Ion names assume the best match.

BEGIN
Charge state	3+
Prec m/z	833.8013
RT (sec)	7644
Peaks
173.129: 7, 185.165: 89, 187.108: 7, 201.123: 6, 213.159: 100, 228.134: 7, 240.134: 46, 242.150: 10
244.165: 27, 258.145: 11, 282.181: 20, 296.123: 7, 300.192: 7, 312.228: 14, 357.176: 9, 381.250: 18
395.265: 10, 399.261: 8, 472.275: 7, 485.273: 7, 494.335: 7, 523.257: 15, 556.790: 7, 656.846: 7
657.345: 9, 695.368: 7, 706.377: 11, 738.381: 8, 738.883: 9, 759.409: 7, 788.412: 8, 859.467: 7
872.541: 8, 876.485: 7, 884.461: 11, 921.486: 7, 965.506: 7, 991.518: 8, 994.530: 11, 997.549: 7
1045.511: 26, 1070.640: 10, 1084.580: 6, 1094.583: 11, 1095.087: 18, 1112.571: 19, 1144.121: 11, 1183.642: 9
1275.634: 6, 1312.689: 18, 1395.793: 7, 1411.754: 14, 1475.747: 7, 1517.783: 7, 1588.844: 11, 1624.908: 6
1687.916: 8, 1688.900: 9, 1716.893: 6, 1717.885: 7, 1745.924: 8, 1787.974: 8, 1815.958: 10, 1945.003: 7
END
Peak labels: 244.165 = y2 | 187.108 = y3^2 | 472.275 = y4 | 876.485 = y7 | 991.518 = y8 | 994.530 = y17^2 | 1094.583 = y19^2 | 1144.121 = y20^2 | 213.159 = b2 | 312.228 = b3 | 399.261 = b4 | 872.541 = b8 | 1070.640 = b10 | 1395.793 = b13 | 859.467 = y7-NH3 | 1411.754 = y12-H2O | 706.377 = y12-H2O^2 | 381.250 = b4-H2O | 494.335 = b5-H2O | 185.165 = a2 | 173.129 = internal SI-CO | 201.123 = internal SI | 228.134 = internal QV | 240.134 = internal EK-H2O | 242.150 = internal IQ | 258.145 = internal EK | 282.181 = internal LVS-H2O | 300.192 = internal LVS | 357.176 = internal QVE | 485.273 = internal QVEK | 1095.087 = y19^2+i
Potential peptides:
1. VLVSIFGRPTPVELDYIQVEKP	near certain
Modifications: none
Monoisotopic mass: 2498.3785 Da
Bond coverage: 12 of 21
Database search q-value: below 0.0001
Residues whose order the peaks leave open: V1-L2, F6-R8, P9-T10, P11-E13, Y16-Q18, K21-P22

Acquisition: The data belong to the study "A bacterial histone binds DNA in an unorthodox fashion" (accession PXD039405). Sample conditions: organism: Bdellovibrio bacteriovorus; material: cells; extract: whole cell extract; method: Q Exactive, HCD, 120 min gradient. The proteins underwent trypsin digestion. The fragmentation method was HCD.